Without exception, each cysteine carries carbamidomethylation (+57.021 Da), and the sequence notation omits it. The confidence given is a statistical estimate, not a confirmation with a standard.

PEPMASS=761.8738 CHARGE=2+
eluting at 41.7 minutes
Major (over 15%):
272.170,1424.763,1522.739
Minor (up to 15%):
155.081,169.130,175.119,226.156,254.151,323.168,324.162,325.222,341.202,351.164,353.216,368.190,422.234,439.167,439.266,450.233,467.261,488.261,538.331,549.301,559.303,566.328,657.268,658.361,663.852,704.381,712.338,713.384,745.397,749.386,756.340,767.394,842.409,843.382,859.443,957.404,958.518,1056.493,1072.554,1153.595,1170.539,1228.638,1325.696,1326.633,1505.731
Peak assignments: y1 175.12, y2 272.17, y3 439.17, y5 657.27, y6 756.34, y7 843.38, y8 957.40, y9 1056.49, y10 1170.54, y12 1326.63, y13 2+ 712.34, b3 254.15, b4 353.22, b5 467.26, b6 566.33, b8 767.39, y4-H3PO4 488.26, y5-H3PO4 559.30, y6-H3PO4 658.36, y7-H3PO4 745.40, y8-H3PO4 859.44, y9-H3PO4 958.52, y10-H3PO4 1072.55, y12-H3PO4 1228.64, y13-H3PO4 1325.70, b5-NH3 450.23, b6-NH3 549.30, b8-H2O 749.39, b12-H3PO4 1153.60, a2 169.13, a3 226.16, a4 325.22, a5 439.27, a6 538.33, precursor 1522.74, internal PG 155.08, internal PGVN 368.19
Peptide call: VPGVNVNSVAFS(ph)PR (secure, 99%)
Monoisotopic mass: 1521.7341 Da
Precursor error: -0.7 ppm
Intensity explained: 83%
Precursor neutral mass: 1521.733 Da
Order not fixed by the main ion series: A10-F11

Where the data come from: Protease used: trypsin. Mass spectrometer used: TripleTOF 5600.